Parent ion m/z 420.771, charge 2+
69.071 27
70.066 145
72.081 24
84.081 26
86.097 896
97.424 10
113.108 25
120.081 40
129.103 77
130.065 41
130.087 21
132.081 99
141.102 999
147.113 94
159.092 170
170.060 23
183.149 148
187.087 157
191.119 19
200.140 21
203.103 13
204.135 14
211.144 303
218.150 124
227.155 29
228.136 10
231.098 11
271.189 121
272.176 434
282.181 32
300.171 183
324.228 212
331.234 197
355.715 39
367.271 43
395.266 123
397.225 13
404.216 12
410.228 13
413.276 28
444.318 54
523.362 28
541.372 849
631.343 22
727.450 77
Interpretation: IWPLLAK, probability 99%
Mods: none; Formula: C43H69N9O8; Calculated monoisotopic mass: 839.5269 Da; Explained intensity: 72%; Bond coverage: 6 of 6; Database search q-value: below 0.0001; Organism: Photorhabdus laumondii; Residues whose order the peaks leave open: none
Marked peaks:
imm. P: 70.066
imm. K-NH3: 84.081
imm. L/I: 86.097
y1-H2O: 129.103
y1-NH3: 130.087
y1: 147.113
imm. W: 159.092
int. PL-CO: 183.149
y2-H2O: 200.140
int. PL: 211.144
y2: 218.150
y5++: 271.189
a2: 272.176
b2: 300.171
int. PLL: 324.228
y3: 331.234
y6-NH3++: 355.715
int. PLLA: 395.266
b3: 397.225
y4: 444.318
y5: 541.372
y6: 727.450

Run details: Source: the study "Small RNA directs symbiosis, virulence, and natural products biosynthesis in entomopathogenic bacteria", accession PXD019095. Sample source (organism): Photorhabdus laumondii. Protein digestion was performed with trypsin. The instrument in this experiment was Q Exactive.